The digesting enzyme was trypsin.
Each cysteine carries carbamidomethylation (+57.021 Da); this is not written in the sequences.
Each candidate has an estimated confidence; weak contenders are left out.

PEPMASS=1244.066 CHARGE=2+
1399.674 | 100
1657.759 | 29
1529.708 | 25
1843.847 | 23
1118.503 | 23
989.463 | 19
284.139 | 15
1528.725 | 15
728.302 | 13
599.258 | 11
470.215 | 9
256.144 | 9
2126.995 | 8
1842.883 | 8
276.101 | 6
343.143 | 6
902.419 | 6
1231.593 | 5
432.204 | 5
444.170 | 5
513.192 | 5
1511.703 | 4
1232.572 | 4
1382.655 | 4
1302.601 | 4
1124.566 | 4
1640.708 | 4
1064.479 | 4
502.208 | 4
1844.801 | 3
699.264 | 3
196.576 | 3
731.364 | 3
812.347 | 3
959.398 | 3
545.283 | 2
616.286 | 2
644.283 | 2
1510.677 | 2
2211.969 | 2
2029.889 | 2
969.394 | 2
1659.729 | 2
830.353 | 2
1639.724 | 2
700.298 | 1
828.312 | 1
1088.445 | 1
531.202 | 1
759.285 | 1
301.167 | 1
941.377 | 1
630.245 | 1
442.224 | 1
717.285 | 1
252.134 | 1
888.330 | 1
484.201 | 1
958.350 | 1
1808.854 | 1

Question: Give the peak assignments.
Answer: y2 +PC 276.101; y3 +R 432.204; y4 +L 545.283; y5 +W 731.364; y7 +GN 902.419; y8 +S 989.463; y9 +E 1118.503; y10 +I 1231.593; y10^2+ 616.286; y11 +A 1302.601; y12 +P 1399.674; y13 +E 1528.725; y14 +E 1657.759; y15 +W 1843.847; y16 +W 2029.889; y17 +P 2126.995; b5 644.283; b6 +W 830.353; b7 +E 959.398; b8 +E 1088.445; y12-NH3 1382.655; y13-NH3 1511.703; y14-H2O 1639.724; y14-NH3 1640.708; b3-H2O 343.143; b6-H2O 812.347; internal PW-CO 256.144; internal PW 284.139; internal CPW 444.170; internal PWW 470.215; internal WWE 502.208; internal SCPW 531.202; internal PWWE 599.258; internal CPWW 630.245; internal PWWEE 728.302

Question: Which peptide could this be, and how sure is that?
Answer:
1) ISCPWWEEPAIESGNWLRPC (99%)